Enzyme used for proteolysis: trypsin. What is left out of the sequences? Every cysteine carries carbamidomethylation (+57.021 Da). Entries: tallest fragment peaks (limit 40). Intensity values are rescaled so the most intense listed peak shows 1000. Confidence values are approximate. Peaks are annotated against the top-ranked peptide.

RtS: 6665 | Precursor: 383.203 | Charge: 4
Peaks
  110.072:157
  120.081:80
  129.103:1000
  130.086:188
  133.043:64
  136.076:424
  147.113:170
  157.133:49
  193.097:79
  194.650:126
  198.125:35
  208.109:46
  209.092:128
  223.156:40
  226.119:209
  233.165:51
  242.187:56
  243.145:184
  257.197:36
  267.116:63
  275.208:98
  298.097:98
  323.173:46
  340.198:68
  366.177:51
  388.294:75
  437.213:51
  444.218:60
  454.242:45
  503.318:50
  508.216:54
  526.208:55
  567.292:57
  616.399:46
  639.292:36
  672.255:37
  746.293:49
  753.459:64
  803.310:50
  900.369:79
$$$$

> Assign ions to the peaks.
129.10,y1-H2O+
136.08,immonium Y
226.12,b2-NH3+
130.09,y1-NH3+
243.15,b2+
147.11,y1+
110.07,immonium H
194.65,y3++
275.21,y2+
298.10,int(CH)
388.29,y3+
340.20,b3+
753.46,y6+
133.04,immonium C(cam)
567.29,y9++
242.19,int(LK)
526.21,int(CHID)
437.21,b5-NH3+
366.18,int(HID)
503.32,y4+
616.40,y5+
323.17,b3-NH3+
454.24,b5+
672.26,int(PGGYCH)
257.20,y2-H2O+

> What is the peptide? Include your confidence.
1. KNPGGYCHIDLKK | 0.99

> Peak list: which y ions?
y1, y2, y3, y4, y5, y6 and y9.

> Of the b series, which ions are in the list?
b2, b3 and b5.

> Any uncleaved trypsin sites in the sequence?
It contains 2, located after K1 and K12.

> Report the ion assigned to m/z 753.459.
mz=753.459; ion=y6+; description=the last 6 residues (HIDLKK), charge 1+